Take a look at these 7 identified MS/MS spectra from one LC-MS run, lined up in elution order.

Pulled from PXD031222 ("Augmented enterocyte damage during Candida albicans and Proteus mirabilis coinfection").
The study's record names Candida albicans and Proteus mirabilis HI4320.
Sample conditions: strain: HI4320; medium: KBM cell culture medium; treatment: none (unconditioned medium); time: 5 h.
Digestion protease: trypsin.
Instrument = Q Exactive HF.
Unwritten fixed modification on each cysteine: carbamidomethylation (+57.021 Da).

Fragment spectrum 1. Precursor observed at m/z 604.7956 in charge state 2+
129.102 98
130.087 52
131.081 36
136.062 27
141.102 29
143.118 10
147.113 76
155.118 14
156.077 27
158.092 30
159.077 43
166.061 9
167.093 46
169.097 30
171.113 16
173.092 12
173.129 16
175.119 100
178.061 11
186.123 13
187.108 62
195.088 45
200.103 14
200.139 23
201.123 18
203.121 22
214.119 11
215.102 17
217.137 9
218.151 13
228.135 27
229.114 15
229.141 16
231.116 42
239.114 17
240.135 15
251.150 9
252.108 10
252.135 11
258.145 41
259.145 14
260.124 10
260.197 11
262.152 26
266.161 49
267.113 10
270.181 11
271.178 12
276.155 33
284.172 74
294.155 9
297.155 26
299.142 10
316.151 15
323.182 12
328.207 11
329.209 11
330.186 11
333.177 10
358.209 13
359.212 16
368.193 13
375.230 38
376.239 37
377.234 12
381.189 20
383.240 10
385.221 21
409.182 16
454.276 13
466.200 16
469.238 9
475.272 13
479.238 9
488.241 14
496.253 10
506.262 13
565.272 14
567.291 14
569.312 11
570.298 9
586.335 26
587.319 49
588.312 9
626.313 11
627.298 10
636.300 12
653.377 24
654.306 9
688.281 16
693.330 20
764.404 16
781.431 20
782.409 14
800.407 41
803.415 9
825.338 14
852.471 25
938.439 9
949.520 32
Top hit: DVGHGVQMTHK
How sure: very strong
Mods: none
Chemical formula: C50H81N17O16S
Calculated monoisotopic mass: 1207.5768 Da
Intensity explained: 30%
What each peak is: 129.102 y1-H2O, 130.087 y1-NH3, 147.113 y1, 187.108 a2, 215.102 b2, 252.108 int(GHG), 266.161 y2-H2O, 284.172 y2, 294.155 int(VGH), 368.193 y3-NH3, 381.189 a4, 385.221 y3, 409.182 b4, 466.200 b5, 469.238 y8++, 565.272 b6, 626.313 y5-H2O, 627.298 y5-NH3, 693.330 b7, 782.409 y7-H2O, 800.407 y7
Likely also present: SATPAQAQAVHK, 2+, precursor 604.82. Ions: 159.077 b2, 260.124 b3, 383.240 y3, 454.276 y4, 781.431 y7, 852.471 y8, 949.520 y9

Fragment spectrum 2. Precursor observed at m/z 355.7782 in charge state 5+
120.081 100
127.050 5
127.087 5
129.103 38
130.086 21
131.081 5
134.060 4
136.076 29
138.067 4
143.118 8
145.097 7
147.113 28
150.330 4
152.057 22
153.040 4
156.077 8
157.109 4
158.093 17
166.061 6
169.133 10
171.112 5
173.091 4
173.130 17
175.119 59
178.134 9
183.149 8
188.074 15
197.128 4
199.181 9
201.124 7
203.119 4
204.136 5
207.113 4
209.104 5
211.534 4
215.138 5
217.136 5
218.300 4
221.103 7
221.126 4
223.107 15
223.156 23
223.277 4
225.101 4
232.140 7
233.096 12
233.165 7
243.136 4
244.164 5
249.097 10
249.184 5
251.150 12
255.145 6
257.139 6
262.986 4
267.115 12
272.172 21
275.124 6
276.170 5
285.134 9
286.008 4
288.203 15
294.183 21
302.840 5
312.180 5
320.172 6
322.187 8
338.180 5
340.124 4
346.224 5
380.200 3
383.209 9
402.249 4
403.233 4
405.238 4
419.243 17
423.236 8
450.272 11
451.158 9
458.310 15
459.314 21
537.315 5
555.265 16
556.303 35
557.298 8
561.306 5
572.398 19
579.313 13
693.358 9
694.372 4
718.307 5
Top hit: TAQHSDELSIHHFPR
How sure: strong
Mods: none
Chemical formula: C77H115N25O24
Calculated monoisotopic mass: 1773.8547 Da
Intensity explained: 30%
What each peak is: 120.081 imm F, 145.097 a2, 157.109 y1-H2O, 158.093 y1-NH3, 173.091 b2, 175.119 y1, 255.145 y2-NH3, 272.172 y2, 320.172 int(SIH-H2O), 338.180 int(SIH), 340.124 int(HSD), 419.243 y3, 556.303 y4, 693.358 y5

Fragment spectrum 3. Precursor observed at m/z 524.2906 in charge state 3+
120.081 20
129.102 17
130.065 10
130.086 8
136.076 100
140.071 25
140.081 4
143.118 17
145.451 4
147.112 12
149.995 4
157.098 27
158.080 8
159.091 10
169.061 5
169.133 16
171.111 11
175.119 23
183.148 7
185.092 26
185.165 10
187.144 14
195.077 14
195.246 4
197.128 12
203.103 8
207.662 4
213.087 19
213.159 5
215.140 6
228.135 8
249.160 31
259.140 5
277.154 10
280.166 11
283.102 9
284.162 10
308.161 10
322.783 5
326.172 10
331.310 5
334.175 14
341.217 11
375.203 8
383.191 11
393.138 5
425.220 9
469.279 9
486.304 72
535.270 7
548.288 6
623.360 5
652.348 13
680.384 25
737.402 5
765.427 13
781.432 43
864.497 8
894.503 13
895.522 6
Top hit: ETLGLYLTGHPITR
How sure: strong
Mods: none
Chemical formula: C71H115N19O21
Calculated monoisotopic mass: 1569.8515 Da
Intensity explained: 53%
What each peak is: 136.076 imm Y, 143.118 int(LG-CO), 171.111 int(LG), 175.119 y1, 187.144 int(TL-CO), 197.128 int(TL-H2O), 203.103 a2, 213.087 b2-H2O, 215.140 int(TL), 249.160 int(LY-CO), 259.140 y2-NH3, 277.154 int(LY), 326.172 b3-H2O, 334.175 int(GLY), 383.191 b4-H2O, 469.279 y4-NH3, 486.304 y4, 623.360 y5, 680.384 y6, 781.432 y7

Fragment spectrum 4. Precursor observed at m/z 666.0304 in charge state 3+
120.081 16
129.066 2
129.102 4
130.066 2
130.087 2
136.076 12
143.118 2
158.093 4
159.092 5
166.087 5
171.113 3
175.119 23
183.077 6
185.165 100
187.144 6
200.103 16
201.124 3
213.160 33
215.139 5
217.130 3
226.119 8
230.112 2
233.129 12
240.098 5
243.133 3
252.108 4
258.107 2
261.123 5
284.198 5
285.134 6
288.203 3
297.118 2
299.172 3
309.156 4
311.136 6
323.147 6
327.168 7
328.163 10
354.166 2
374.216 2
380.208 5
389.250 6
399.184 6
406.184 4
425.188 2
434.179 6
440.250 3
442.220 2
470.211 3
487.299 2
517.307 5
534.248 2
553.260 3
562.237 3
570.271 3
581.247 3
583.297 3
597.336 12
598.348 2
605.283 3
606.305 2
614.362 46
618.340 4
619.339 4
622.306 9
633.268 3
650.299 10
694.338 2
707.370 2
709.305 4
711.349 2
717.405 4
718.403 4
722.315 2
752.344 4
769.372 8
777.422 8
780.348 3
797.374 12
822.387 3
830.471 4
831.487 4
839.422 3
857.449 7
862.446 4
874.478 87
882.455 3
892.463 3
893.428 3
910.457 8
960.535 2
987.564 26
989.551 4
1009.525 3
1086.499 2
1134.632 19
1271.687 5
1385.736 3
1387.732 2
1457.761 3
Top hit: LVAQQANHFLPYPQTLR
How sure: very strong
Mods: none
Chemical formula: C92H142N26O24
Calculated monoisotopic mass: 1995.0690 Da
Intensity explained: 71%
What each peak is: 120.081 imm F, 136.076 imm Y, 143.118 int(VA-CO), 158.093 y1-NH3, 171.113 int(VA), 175.119 y1, 185.165 a2, 187.144 int(TL-CO), 200.103 int(AQ), 213.160 b2, 215.139 int(TL), 226.119 int(PQ), 230.112 int(QT), 233.129 int(PY-CO), 252.108 int(NH), 261.123 int(PY), 284.198 b3, 285.134 int(HF), 288.203 y2, 299.172 y5-NH3++, 309.156 int(PQT-H2O), 323.147 int(ANH), 327.168 int(PQT), 328.163 int(AQQ), 380.208 y6-H2O++, 389.250 y3, 440.250 int(PQTL), 470.211 int(ANHF), 517.307 y4, 597.336 y5-NH3, 614.362 y5, 777.422 y6, 857.449 y7-NH3, 862.446 b8, 874.478 y7, 892.463 y15++, 987.564 y8, 1009.525 b9, 1134.632 y9, 1271.687 y10, 1385.736 y11

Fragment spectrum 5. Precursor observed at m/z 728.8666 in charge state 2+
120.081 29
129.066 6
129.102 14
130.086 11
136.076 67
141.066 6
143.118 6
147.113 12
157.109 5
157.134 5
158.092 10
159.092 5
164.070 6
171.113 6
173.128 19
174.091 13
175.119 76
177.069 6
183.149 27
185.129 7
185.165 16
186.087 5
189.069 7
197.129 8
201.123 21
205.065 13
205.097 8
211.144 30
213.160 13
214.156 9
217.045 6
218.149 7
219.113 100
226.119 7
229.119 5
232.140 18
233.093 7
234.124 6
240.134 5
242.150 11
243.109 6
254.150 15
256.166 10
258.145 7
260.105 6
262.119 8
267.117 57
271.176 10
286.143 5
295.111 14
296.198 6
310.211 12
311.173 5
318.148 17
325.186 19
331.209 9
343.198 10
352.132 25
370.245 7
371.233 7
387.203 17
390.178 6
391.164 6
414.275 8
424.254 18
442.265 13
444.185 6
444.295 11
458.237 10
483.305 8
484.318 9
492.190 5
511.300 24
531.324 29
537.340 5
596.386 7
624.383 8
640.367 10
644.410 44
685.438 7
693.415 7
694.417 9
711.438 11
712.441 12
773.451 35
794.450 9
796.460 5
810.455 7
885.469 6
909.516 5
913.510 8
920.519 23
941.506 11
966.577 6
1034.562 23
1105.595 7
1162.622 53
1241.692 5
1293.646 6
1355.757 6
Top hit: YMGANFELSLVGR
How sure: very strong
Mods: none
Chemical formula: C65H101N17O19S
Calculated monoisotopic mass: 1455.7180 Da
Intensity explained: 40%
What each peak is: 120.081 imm F, 136.076 imm Y, 157.109 y1-H2O, 158.092 y1-NH3, 175.119 y1, 232.140 y2, 243.109 int(GAN), 260.105 int(MGA), 267.117 a2, 295.111 b2, 331.209 y3, 352.132 b3, 390.178 int(GANF), 391.164 int(NFE), 444.295 y4, 531.324 y5, 644.410 y6, 773.451 y7, 920.519 y8, 1034.562 y9, 1105.595 y10, 1162.622 y11

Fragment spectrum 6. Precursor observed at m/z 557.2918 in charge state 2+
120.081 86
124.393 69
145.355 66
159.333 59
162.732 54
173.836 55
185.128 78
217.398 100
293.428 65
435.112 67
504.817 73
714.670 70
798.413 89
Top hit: LAMFELSFR
How sure: strong
Mods: none
Chemical formula: C52H80N12O13S
Calculated monoisotopic mass: 1112.5689 Da
Intensity explained: 27%
What each peak is: 120.081 imm F, 185.128 b2, 798.413 y6

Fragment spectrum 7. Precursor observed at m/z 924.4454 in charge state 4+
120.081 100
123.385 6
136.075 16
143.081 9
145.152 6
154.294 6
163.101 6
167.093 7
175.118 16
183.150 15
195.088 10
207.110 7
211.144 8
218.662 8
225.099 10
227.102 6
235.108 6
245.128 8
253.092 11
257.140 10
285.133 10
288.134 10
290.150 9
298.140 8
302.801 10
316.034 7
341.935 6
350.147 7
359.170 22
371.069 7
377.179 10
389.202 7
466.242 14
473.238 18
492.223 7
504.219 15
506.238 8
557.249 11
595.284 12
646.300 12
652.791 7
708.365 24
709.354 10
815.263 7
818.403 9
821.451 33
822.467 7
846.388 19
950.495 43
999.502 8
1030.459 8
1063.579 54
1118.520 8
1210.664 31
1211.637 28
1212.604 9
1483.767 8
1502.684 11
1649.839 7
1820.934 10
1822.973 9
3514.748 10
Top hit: AAFSFQGHPEASPGPHDAAPLFDHFIELIEQYR
How sure: strong
Mods: none
Chemical formula: C171H240N44O49
Calculated monoisotopic mass: 3693.7641 Da
Intensity explained: 64%
What each peak is: 120.081 imm F, 136.075 imm Y, 143.081 b2, 167.093 int(GH-CO), 175.118 y1, 183.150 int(PL-CO), 195.088 int(GH), 211.144 int(PL), 225.099 int(HD-CO), 227.102 int(PE), 235.108 int(FS), 253.092 int(HD), 257.140 int(HF-CO), 285.133 int(HF), 290.150 b3, 298.140 int(PEA), 350.147 int(PHD), 359.170 b4-H2O, 377.179 b4, 466.242 y3, 473.238 int(PLFD), 492.223 int(PHDAA), 504.219 int(PGPHD), 506.238 b5-H2O, 595.284 y4, 708.365 y5, 821.451 y6, 846.388 b8, 950.495 y7, 1063.579 y8